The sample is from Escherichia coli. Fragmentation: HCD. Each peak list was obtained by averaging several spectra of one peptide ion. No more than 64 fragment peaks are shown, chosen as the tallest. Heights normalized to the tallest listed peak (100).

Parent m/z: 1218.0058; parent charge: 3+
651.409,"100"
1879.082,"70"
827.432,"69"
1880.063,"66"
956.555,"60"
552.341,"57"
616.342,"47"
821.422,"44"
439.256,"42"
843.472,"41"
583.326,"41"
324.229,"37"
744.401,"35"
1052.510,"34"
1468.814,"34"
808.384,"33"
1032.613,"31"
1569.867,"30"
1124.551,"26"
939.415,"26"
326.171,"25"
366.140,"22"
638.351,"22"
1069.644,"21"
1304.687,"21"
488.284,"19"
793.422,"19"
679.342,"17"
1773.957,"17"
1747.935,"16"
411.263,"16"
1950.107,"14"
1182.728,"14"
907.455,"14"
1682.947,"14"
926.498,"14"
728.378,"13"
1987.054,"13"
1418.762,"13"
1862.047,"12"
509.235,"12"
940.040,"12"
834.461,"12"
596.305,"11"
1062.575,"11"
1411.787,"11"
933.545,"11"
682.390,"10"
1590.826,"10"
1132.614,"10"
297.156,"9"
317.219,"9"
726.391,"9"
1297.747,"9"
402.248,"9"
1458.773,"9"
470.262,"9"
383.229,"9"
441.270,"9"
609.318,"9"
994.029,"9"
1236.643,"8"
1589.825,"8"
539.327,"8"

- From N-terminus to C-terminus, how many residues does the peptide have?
  Its length is 36 residues.

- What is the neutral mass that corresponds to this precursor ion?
  3650.996 Da = 3 × (m/z − 1.00728).

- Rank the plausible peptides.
  IDPILVPDPAQVAEMLAPVLTGNDLILVQGAGNIGK, confident

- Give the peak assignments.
  internal PAQ = 297.156, y3 = 317.219, internal PIL = 324.229, b3 = 326.171, a4 = 411.263, b4 = 439.256, y5 = 488.284, internal PDPAQ = 509.235, b5 = 552.341, internal PAQVAE = 596.305, y7 = 616.342, b6 = 651.409, y15-NH3²⁺ = 726.391, y8 = 744.401, y9 = 843.472, y19²⁺ = 940.040, y10 = 956.555, y11 = 1069.644, y12 = 1182.728, y13 = 1297.747, y14 = 1411.787, y15 = 1468.814, y16 = 1569.867, b15 = 1589.825, b15 13C = 1590.826, y17 = 1682.947, b17 = 1773.957, y19-NH3 = 1862.047, y19 = 1879.082, y19 13C = 1880.063, y20 = 1950.107

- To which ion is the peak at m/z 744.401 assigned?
  The peak at m/z 744.401 is y8: the last 8 residues (QGAGNIGK), charge 1+.

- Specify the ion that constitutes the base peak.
  m/z 651.409, ion b6, the first 6 residues (IDPILV), charge 1+.